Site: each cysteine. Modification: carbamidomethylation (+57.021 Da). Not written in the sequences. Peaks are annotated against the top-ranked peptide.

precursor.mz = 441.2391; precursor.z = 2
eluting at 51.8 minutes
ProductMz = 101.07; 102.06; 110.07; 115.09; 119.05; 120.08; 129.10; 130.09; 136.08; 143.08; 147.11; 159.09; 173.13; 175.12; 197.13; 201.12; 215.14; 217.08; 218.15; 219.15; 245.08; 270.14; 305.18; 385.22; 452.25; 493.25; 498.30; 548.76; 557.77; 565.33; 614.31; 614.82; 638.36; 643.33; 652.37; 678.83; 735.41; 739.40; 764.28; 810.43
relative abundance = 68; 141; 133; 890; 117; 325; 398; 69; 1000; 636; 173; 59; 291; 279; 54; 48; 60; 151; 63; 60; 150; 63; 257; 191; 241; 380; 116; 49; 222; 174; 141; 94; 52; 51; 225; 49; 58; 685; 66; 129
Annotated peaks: y1 +K = 147.11, y2 +A = 218.15, y3 +S = 305.18, y4 +F = 452.25, y5 +L = 565.33, y6 +S = 652.37, y7 +S = 739.40, y8 +A = 810.43, b2 +AA = 143.08, y1-H2O = 129.10, y1-NH3 = 130.09, y2-NH3 = 201.12, a2 = 115.09, immonium F = 120.08
Match: AASSLFSAK (prob. 0.99)
Modified residues: none | Chemical formula: C39H64N10O13 | Precursor mass error: -2.0 ppm | Intensity explained: 51% | Cleavages seen: 8 of 8 | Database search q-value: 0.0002 | From protein: Nuclear pore complex protein Nup50 (Nup50, Q9JIH2) | Position in protein: 310-318 | Taxon: Mus musculus | Neutral mass: 880.464 Da | Stretches of unproven order: none

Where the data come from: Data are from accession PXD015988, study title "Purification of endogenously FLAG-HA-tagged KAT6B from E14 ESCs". Taxon: Mus musculus. Protein digestion was performed with trypsin. Peptides were fragmented with HCD and the spectra were recorded on Orbitrap Fusion Lumos.